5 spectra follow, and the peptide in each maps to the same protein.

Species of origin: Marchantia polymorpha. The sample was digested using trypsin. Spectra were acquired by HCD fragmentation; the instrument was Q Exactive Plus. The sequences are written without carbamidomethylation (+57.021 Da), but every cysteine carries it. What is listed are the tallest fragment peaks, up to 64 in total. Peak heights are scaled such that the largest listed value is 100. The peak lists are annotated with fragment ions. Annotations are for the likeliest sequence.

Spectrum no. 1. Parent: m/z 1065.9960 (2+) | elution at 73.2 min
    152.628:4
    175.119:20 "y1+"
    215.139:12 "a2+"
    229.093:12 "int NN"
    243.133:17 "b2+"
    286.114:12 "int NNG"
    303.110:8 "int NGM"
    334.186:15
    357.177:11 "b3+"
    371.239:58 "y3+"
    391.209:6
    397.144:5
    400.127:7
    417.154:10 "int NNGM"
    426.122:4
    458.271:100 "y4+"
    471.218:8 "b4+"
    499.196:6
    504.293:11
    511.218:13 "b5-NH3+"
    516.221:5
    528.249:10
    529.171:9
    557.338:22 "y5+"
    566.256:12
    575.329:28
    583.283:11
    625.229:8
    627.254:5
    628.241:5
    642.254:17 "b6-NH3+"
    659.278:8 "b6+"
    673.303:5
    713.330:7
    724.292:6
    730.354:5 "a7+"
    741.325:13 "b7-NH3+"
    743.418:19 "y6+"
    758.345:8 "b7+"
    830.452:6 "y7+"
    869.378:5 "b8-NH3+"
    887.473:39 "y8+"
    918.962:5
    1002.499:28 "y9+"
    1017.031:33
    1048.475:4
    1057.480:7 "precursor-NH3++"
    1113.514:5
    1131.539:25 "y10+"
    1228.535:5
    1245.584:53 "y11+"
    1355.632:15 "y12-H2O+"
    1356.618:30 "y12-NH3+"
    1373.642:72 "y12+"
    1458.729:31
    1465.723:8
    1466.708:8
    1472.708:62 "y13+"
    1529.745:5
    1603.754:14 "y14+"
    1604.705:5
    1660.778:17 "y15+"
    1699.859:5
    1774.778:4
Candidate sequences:
1) LENNGMVQNEDGSWVSPVR, firm, 99%

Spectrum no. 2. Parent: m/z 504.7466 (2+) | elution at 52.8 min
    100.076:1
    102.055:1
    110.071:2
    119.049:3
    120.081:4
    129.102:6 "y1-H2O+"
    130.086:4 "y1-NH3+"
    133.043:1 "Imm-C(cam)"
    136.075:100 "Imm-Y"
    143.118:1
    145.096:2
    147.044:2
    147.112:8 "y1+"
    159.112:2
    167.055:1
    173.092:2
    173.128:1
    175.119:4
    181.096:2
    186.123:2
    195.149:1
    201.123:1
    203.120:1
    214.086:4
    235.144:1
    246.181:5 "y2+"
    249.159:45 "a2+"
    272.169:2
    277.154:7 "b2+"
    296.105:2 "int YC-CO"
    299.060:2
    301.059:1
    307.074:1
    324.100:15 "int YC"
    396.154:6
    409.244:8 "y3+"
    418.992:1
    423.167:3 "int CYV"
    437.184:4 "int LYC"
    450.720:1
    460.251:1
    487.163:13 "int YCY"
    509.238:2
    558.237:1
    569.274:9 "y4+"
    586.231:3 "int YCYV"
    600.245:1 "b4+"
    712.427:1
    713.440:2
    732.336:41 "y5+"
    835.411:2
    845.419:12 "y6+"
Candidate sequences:
1) YLYCYVK, firm, 99%

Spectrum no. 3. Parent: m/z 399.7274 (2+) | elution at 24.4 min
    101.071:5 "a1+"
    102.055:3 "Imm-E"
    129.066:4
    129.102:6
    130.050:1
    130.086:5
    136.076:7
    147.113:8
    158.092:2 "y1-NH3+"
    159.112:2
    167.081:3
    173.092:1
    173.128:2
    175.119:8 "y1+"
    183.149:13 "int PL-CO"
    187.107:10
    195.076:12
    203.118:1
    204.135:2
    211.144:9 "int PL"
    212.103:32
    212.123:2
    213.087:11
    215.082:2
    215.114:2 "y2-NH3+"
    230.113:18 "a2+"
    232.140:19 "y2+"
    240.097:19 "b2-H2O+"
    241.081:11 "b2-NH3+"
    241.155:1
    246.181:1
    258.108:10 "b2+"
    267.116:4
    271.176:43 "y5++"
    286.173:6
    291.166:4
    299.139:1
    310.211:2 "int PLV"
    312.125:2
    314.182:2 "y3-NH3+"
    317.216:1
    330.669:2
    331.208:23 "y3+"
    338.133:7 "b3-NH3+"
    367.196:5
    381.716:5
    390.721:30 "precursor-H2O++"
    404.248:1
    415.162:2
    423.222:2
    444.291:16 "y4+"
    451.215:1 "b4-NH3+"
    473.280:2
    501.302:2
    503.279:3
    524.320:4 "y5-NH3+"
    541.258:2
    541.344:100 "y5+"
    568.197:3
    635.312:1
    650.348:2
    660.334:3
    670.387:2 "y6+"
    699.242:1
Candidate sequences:
1) QEPLVGR, firm, 99%

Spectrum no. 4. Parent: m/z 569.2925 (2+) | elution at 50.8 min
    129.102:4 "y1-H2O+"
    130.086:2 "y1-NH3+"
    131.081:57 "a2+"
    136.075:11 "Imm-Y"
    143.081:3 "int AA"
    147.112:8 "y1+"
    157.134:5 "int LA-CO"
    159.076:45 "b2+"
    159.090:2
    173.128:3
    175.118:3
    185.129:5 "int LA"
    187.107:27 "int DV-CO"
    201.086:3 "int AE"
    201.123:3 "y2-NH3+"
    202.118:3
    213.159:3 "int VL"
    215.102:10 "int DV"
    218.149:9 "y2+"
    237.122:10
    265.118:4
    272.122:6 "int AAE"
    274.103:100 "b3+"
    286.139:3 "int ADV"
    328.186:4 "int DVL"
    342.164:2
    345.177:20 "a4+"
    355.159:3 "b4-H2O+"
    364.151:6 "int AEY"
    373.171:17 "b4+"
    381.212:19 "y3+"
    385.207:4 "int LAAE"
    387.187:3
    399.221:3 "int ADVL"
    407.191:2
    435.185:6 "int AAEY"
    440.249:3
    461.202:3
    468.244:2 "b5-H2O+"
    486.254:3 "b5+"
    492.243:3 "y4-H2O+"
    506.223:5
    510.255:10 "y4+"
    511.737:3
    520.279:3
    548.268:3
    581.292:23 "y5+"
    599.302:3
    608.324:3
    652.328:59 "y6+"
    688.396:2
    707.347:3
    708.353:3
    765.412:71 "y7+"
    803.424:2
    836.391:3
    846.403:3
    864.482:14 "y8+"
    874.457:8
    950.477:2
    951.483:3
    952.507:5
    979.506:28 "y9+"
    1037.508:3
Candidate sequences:
1) SADVLAAEYAK, firm, 99%

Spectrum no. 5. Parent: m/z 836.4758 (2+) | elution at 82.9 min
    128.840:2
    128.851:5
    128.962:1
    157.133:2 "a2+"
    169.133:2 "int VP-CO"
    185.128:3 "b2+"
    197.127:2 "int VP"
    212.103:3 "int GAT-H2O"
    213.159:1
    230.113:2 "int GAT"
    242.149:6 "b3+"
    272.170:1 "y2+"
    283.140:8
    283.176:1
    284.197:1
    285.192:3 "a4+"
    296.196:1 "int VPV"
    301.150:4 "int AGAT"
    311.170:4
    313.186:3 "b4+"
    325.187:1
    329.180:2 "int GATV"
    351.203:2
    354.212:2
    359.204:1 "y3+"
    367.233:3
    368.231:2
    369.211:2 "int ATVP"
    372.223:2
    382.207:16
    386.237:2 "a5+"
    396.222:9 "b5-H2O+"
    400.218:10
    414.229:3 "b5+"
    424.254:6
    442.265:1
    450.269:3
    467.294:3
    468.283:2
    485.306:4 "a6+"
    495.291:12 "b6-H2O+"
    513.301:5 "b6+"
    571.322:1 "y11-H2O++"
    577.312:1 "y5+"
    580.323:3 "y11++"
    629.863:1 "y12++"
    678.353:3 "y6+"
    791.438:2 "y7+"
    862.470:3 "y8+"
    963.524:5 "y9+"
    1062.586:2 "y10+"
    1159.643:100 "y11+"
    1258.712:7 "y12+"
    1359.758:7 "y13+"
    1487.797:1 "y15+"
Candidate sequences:
1) IAGATVPVTAITFASPR, firm, 99%

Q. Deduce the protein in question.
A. Phospholipase A1 (AXG93_223s1230, A0A176W5H7).

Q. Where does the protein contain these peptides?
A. YLYCYVK (238-244), QEPLVGR (301-307), IAGATVPVTAITFASPR (390-406), SADVLAAEYAK (564-574), LENNGMVQNEDGSWVSPVR (583-601).

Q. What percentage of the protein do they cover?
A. 10% of the protein: 61 of 612 residues.